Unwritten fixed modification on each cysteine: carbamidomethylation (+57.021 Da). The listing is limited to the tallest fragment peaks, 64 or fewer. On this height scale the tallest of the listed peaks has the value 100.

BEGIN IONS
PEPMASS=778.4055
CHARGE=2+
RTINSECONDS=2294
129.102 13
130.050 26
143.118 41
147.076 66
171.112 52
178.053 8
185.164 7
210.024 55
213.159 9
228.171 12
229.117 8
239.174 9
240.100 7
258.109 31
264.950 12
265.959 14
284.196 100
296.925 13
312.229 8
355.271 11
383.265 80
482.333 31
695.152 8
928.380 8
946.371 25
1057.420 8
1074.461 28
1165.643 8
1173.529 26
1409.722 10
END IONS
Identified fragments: y1 +Q 147.076, y9 946.371, y10 +K 1074.461, y11 +V 1173.529, b2 +AV 171.112, b3 +L 284.196, b4 +V 383.265, b5 +V 482.333, b12 1165.643, b14 +N[+0.9840]E 1409.722, y1-NH3 130.050, y2-H2O 258.109, a2 143.118, a4 355.271, internal-VL-CO 185.164, internal-VL 213.159, internal-VK 228.171, internal-VLV 312.229
Plausible peptides:
  AVLVVKPASEGNN[+0.9840]EQ (moderate, 80%)
  AVLVVKPASEGN[+0.9840]NEQ (very weak, 15%)
Too few site-determining ions to place the modification firmly.
Protein: Peptidase M16 (RAM_05840, A0A9R0U6M0); Organism: Amycolatopsis mediterranei; Observed mass: 1554.796 Da

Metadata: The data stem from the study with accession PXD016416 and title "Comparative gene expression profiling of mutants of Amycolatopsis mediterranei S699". Sample organism: Amycolatopsis mediterranei S699. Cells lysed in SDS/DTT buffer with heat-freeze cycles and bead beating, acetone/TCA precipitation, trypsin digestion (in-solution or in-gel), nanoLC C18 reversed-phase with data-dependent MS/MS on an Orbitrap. Recorded for this sample: material: cells. Digestion: trypsin. The spectra were recorded on Q Exactive.